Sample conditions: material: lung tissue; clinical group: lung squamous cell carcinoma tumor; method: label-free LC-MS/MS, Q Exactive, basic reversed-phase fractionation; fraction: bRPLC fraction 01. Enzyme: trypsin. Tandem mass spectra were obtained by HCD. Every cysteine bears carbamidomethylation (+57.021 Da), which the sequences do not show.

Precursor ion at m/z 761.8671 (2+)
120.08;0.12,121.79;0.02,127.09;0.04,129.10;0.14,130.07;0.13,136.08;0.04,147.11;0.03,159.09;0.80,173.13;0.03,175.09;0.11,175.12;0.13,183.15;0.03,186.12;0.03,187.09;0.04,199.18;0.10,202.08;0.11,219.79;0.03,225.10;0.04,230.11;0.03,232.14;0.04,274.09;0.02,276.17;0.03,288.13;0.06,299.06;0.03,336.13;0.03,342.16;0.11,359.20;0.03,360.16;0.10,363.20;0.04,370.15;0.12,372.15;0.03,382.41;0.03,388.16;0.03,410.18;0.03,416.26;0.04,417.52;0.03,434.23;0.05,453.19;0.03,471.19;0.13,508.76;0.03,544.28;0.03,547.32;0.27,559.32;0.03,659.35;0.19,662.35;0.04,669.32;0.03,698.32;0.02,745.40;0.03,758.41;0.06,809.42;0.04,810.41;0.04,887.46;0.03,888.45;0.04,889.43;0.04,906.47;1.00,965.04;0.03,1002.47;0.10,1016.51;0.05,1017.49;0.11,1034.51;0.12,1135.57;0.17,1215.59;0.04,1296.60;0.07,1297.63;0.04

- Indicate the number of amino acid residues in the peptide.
  A total of 13 residues.

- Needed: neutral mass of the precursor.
  First m/z − 1.00728, then × 2: 1521.720 Da.

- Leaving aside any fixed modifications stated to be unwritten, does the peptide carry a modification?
  Yes. Modification(s): carbamylation on the N-terminus.

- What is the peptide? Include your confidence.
  (carb)-GTWTQPFDLASTR
Assignment confidence: very strong
Could also be: none in contention

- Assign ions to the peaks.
  906.47 (y8); 159.09 (imm. W); 547.32 (y5); 1135.57 (y10); 175.12 (y1); 471.19 (b4-H2O); 1034.51 (y9); 370.15 (b3-H2O); 120.08 (imm. F); 202.08 (b2); 1017.49 (y9-NH3); 360.16 (a3); 288.13 (internal TW); 434.23 (y4); 1016.51 (y9-H2O); 363.20 (y3); 662.35 (y6); 889.43 (y8-NH3); 809.42 (y7); 888.45 (y8-H2O); 388.16 (b3); 508.76 (y9-H2O++); 544.28 (internal PFDLA); 276.17 (y2); 230.11 (internal TQ)

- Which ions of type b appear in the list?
  b2 and b3.

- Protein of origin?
  Corticosteroid-binding globulin (SERPINA6, P08185), residues 205 to 217.